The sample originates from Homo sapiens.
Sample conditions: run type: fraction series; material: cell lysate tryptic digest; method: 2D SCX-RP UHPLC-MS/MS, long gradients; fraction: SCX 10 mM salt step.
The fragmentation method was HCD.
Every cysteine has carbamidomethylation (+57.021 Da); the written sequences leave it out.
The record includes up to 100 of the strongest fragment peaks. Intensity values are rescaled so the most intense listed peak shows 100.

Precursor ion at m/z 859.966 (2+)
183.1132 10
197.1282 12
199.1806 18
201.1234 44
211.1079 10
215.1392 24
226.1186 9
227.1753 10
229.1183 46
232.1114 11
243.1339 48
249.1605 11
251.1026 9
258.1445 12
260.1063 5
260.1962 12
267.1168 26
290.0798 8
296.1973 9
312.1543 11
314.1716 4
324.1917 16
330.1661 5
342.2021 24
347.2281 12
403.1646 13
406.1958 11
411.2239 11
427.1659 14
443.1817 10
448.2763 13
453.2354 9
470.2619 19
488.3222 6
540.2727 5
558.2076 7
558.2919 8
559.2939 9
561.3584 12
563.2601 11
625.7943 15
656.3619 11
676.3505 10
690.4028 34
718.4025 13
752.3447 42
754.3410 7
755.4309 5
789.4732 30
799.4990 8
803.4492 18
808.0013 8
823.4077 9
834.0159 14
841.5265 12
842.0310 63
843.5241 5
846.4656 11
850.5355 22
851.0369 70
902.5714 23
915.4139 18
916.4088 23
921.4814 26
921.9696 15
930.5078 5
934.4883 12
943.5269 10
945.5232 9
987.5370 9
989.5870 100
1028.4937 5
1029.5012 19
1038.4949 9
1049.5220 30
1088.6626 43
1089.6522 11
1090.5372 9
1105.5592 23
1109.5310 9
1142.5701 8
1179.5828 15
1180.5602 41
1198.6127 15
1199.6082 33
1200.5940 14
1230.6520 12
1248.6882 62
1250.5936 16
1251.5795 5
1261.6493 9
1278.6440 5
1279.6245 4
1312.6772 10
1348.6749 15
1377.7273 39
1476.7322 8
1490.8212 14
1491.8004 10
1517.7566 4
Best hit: EVLECVSLVELTSLK
Certainty: almost certain, 99%
Other candidates: none found
Source protein: Adenine phosphoribosyltransferase (APRT, P07741)
Organism: Homo sapiens
Order not fixed by the main ion series: E1-V2, S7-L8, L14-K15
Assignments: 260.1962 -> y2; 347.2281 -> y3; 448.2763 -> y4; 561.3584 -> y5; 690.4028 -> y6; 789.4732 -> y7; 989.5870 -> y9; 1088.6626 -> y10; 1248.6882 -> y11; 1377.7273 -> y12; 1490.8212 -> y13; 229.1183 -> b2; 342.2021 -> b3; 211.1079 -> b2-H2O; 324.1917 -> b3-H2O; 453.2354 -> b4-H2O; 201.1234 -> a2; 403.1646 -> internal LEC